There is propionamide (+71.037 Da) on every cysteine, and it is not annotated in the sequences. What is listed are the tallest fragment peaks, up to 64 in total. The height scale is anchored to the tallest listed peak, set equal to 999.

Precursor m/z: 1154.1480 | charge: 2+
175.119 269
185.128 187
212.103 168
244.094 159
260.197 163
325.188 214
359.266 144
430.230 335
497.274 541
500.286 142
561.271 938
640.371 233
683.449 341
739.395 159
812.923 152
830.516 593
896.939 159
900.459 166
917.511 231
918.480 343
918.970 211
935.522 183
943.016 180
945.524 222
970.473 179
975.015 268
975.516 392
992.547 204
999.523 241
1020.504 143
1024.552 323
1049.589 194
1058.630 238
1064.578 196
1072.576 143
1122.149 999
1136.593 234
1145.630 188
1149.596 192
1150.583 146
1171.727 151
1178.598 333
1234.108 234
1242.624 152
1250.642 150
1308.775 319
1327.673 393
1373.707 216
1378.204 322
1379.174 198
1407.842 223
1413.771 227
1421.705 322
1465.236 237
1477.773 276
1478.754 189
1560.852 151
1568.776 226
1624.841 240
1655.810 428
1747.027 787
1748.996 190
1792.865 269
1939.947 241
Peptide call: KGM[Oxidation]LDPLEVHLLDFPNIVIK
P(correct): 99%
Formula: C107H175N25O29S; Cleavages seen: 10 of 19; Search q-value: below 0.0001; Protein: Pre-mRNA-processing-splicing factor 8 (PRPF8, Q6P2Q9)
Assignments:
y2 260.197
y3 359.266
y6 683.449
y7 830.516
y9 1058.630
y10 1171.727
y11 1308.775
y12 1407.842
y15 1747.027
b5 561.271
b8 900.459
b9 999.523
b10 1136.593
b13 1477.773
b13^2+ 739.395
b14 1624.841
b14^2+ 812.923
b16^2+ 918.480
b17^2+ 975.015
b18^2+ 1024.552
b5-CH4SO 497.274
b9-CH4SO 935.522
b13-CH4SO 1413.771
b14-CH4SO 1560.852
b19-NH3^2+ 1072.576
precursor-CH4SO^2+ 1122.149
precursor-NH3^2+ 1145.630
int. PNI 325.188
b17^2+ 13C 975.516

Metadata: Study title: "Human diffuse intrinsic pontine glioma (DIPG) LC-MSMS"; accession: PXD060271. The sample is from Homo sapiens. The study examines how H3.3K27M oncohistones drive CREB5/ID1 expression to sustain stem-like states in diffuse intrinsic pontine glioma (DIPG) cells, and how CREB5 works with the chromatin remodeler BRG1. This dataset is an anti-Flag immunoprecipitation mass spectrometry experiment in DIPG cells, comparing a Flag-tagged bait with an empty vector control. Proteolytic enzyme: trypsin. Spectra were recorded on Q Exactive HF using HCD fragmentation.